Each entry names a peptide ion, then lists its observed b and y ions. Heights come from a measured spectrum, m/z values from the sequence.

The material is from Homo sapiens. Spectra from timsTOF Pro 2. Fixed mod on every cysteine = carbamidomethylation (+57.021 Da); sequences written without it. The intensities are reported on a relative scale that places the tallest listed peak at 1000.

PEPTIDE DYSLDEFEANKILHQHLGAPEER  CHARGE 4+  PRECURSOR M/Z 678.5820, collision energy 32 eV
	366.130; 1000 b3
	658.315; 897 y6
	723.283; 882 b6
	908.458; 809 y8
	921.484; 1000 y16++

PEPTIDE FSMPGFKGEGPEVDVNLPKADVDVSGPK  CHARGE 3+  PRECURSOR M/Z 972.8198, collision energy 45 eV
	244.166; 1000 y2
	463.201; 296 b4
	487.287; 361 y5
	556.801; 461 y11++
	632.787; 130 b12++
	667.291; 497 b6
	670.364; 402 y13++
	719.899; 396 y14++
	739.835; 651 b14++
	777.412; 420 y15++
	795.386; 349 b7
	816.410; 213 y8
	846.390; 325 b16++
	887.447; 580 y9
	902.932; 450 b17++
	968.505; 521 y19++
	981.450; 183 b9
	1015.506; 302 b19++
	1038.471; 77 b10
	1051.025; 361 b20++
	1061.537; 787 y21++
	1112.595; 213 y11
	1276.156; 290 y25++
	1438.790; 177 y14
	1478.662; 272 b14

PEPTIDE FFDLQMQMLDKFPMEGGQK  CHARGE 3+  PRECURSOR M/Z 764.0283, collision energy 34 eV
	295.144; 528 b2
	373.679; 1000 y7++
	389.214; 597 y4
	410.171; 854 b3
	511.260; 576 y9++
	518.257; 438 y5
	523.255; 396 b4
	568.774; 438 y10++
	649.297; 222 y6
	651.314; 174 b5
	690.836; 306 y12++
	699.333; 771 b11++
	746.350; 722 y7
	754.865; 361 y13++
	772.867; 458 b12++
	782.354; 458 b6
	820.386; 882 y14++
	821.394; 361 b13++
	884.415; 632 y15++
	886.914; 625 b14++
	893.419; 76 y8
	940.957; 590 y16++
	951.435; 368 b15++
	998.470; 611 y17++
	1021.514; 396 y9
	1041.453; 458 b8
	1072.005; 729 y18++
	1072.486; 160 b18++
	1136.541; 62 y10
	1154.537; 361 b9
	1269.564; 465 b10
	1508.724; 396 y13

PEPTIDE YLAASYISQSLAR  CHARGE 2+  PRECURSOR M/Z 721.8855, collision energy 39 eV
	246.156; 277 y2
	277.155; 459 b2
	348.192; 464 b3
	359.240; 218 y3
	419.229; 136 b4
	446.272; 291 y4
	506.261; 436 b5
	574.331; 195 y5
	661.363; 1000 y6
	669.324; 255 b6
	774.447; 732 y7
	782.408; 277 b7
	869.440; 277 b8
	937.510; 427 y8
	997.499; 236 b9
	1024.542; 518 y9
	1084.531; 350 b10
	1095.579; 791 y10
	1166.616; 877 y11
	1279.700; 259 y12

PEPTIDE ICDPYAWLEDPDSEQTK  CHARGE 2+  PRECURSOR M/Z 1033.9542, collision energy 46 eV
	274.122; 624 b2
	389.149; 835 b3
	486.202; 518 b4
	649.265; 753 b5
	707.321; 518 y6
	720.302; 341 b6
	804.373; 588 y7
	906.381; 365 b7
	919.400; 647 y8
	1019.466; 694 b8
	1048.443; 365 y9
	1148.508; 529 b9
	1161.527; 1000 y10
	1263.535; 529 b10
	1347.606; 635 y11
	1418.643; 247 y12

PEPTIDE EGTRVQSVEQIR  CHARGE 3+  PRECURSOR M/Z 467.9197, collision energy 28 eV
	288.203; 202 y2
	416.262; 260 y3
	543.289; 218 b5
	545.304; 1000 y4
	557.820; 175 y9++
	636.855; 290 y11++
	644.373; 601 y5
	731.405; 387 y6
	758.379; 166 b7

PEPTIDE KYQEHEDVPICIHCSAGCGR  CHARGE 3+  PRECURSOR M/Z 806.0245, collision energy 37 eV
	420.224; 303 b3
	694.305; 894 y12++
	904.351; 758 y8
	934.403; 1000 y16++
	1017.435; 485 y9
	1029.464; 803 b8
	1239.600; 909 b10

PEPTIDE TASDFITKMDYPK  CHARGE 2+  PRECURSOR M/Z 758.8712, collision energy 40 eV
	244.166; 564 y2
	375.151; 1000 b4
	407.229; 658 y3
	522.219; 564 b5
	522.256; 547 y4
	635.304; 77 b6
	653.296; 273 y5
	736.351; 649 b7
	781.391; 539 y6
	882.439; 513 y7
	995.487; 461 b9
	995.523; 504 y8
	1110.514; 376 b10
	1142.591; 179 y9
	1257.618; 573 y10
	1273.577; 752 b11
	1344.650; 359 y11
	1415.688; 154 y12

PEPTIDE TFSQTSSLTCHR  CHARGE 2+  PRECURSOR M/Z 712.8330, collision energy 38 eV
	249.123; 512 b2
	565.262; 631 b5
	686.340; 869 y5
	860.404; 738 y7
	961.452; 1000 y8
	1089.511; 619 y9
	1176.543; 726 y10

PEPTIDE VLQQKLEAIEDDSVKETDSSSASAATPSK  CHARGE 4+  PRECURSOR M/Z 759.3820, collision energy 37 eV
	331.198; 605 y3
	341.218; 500 b3
	432.245; 726 y4
	455.771; 1000 b8++
	469.277; 331 b4
	503.282; 620 y5
	512.313; 768 b9++
	554.759; 563 y12++
	574.320; 359 y6
	576.835; 697 b10++
	597.372; 338 b5
	661.352; 704 y7
	710.456; 169 b6
	732.389; 732 y8
	733.852; 408 y15++
	819.421; 317 y9
	839.499; 423 b7
	848.959; 662 b15++
	884.416; 563 y18++
	906.453; 282 y10
	910.536; 352 b8
	941.929; 563 y19++
	964.005; 500 b17++
	993.485; 479 y11
	1006.451; 387 y20++
	1021.518; 507 b18++
	1023.620; 162 b9
	1065.034; 423 b19++
	1108.512; 70 y12
	1108.550; 303 b20++
	1152.066; 465 b21++
	1152.662; 394 b10
	1209.559; 387 y13
	1266.619; 584 b24++
	1267.689; 401 b11
	1382.716; 63 b12
	1466.697; 359 y15

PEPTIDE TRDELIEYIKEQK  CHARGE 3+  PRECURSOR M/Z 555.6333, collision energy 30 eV
	404.732; 972 y6++
	469.253; 860 y7++
	502.226; 271 b4
	532.309; 701 y4
	615.310; 841 b5
	645.393; 710 y5
	695.864; 561 b11++
	728.394; 804 b6
	808.456; 523 y6
	857.436; 720 b7
	937.499; 1000 y7
	1020.500; 374 b8
	1050.583; 570 y8
	1133.584; 551 b9
	1261.679; 187 b10